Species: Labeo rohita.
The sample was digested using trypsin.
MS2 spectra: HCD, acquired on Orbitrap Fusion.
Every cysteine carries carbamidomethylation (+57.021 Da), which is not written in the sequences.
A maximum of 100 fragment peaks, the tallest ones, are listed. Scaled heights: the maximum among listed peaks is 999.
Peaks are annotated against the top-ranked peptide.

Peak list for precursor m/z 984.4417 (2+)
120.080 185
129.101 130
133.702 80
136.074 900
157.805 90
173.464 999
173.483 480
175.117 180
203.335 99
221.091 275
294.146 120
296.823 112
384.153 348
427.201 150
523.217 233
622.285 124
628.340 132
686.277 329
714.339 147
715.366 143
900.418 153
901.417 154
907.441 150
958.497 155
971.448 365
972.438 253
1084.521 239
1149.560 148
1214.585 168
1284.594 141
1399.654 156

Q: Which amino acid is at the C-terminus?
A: K = lysine.

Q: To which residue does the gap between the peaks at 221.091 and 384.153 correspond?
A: Gap 163.062: tyrosine (Y), residue mass 163.063.

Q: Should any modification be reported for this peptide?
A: Yes, modified as follows: oxidation on M16.

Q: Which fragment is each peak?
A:
- y1-H2O+, 129.101
- Imm-Y, 136.074
- b2+, 221.091
- y2+, 294.146
- b3+, 384.153
- y4+, 523.217
- y5+, 686.277
- y7+, 900.418
- y7+ isotope, 901.417
- y8-CH4SO+, 907.441
- y8+, 971.448
- y9+, 1084.521
- y11+, 1284.594
- y12+, 1399.654

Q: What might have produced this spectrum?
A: YGYANDAEIATLYNDM[Oxidation]K, probability 99%